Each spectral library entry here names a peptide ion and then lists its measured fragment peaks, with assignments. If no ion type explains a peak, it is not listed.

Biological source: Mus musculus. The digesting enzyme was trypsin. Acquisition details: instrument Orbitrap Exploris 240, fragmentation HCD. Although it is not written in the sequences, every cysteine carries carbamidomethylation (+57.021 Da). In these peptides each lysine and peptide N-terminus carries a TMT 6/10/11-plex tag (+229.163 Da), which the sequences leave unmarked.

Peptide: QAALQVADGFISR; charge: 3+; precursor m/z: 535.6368
112.0867 10 imm(R-NH3)
120.0807 14 imm(F)
158.0922 14 y1-NH3
175.1187 57 y1
230.1698 100 intact tag
244.0928 6 int ADG
245.1244 8 y2-NH3
262.1511 8 y2
320.1242 8 int DGF
358.2283 14 b1
375.2346 12 y3
401.2708 6 a2
429.2651 36 b2
472.3077 5 a3
500.3025 94 b3
579.3243 60 y5
613.3864 58 b4
694.3514 33 y6
723.4297 44 b5-H2O
741.4446 54 b5
765.3885 43 y7
864.4565 27 y8
992.5186 7 y9
Est. probability: 99%

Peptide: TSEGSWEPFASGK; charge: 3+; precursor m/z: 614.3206
120.0807 33 imm(F)
159.0915 34 imm(W)
230.1697 100 intact tag
331.2175 27 b1
376.2755 34 y1
433.2951 11 y2
520.3285 22 y3
591.3671 26 y4
604.3149 4 b4
663.3505 5 a5
673.3352 6 b5-H2O
691.3448 20 b5
738.4337 10 y5
835.4880 13 y6
849.4255 6 a6
877.4230 10 b6
978.4728 6 a7
1006.4671 15 b7
Est. probability: 99%

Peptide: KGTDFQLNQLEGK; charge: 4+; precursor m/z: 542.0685
120.0806 11 imm(F)
217.1518 2 y2(2+)
228.1340 4 int LN
230.1698 20 intact tag
243.1085 3 int NQ
272.6681 3 y3-H2O(2+)
356.1924 1 int QLN
373.2520 1 b3(2+)
376.2754 12 y1
393.2387 2 y5-H2O(2+)
430.7652 61 b4(2+)
433.2968 47 y2
504.2995 36 b5(2+)
544.3286 11 y3-H2O
559.8171 4 b6-NH3(2+)
562.3394 60 y3
568.3286 100 b6(2+)
616.3619 3 b7-NH3(2+)
624.8707 25 b7(2+)
672.8854 2 b8-H2O(2+)
673.3776 2 b8-NH3(2+)
675.4235 17 y4
681.8918 26 b8(2+)
737.4061 6 b9-NH3(2+)
745.9210 7 b9(2+)
786.4562 4 y5-NH3
803.4824 2 y5
860.5253 4 b4
1007.5909 3 b5
1107.6573 1 a6
1135.6520 3 b6
Est. probability: 99%

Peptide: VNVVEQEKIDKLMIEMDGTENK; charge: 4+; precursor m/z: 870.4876
230.1693 100 intact tag
301.2427 12 a1
329.2377 21 b1
376.2753 79 y1
443.2818 12 b2
490.3192 31 y2
514.3550 7 a3
542.3500 15 b3
619.3618 19 y3
641.4185 15 b4
657.4008 11 b11(3+)
692.9133 12 b8(2+)
695.0956 20 b12(3+)
720.4074 9 y4
738.7755 33 b13(3+)
749.4543 8 b9(2+)
770.4615 17 b5
776.4709 21 b14(3+)
777.4288 70 y5
806.9692 47 b10(2+)
819.4857 36 b15(3+)
863.1652 8 b16(3+)
865.9860 15 p-H2O(4+)
866.2363 41 p-NH3(4+)
866.4846 46 p-NH3(4+) M+1
892.4572 32 y6
901.5076 37 b17(3+)
920.5125 7 b18(3+)
934.0068 28 y12(2+)
991.5272 7 y13(2+)
1023.4975 28 y7
1050.9038 11 y21(3+)
1152.5405 25 y8
1265.6195 14 y9
1351.7572 9 b17(2+)
1396.6628 11 y10
Est. probability: 99%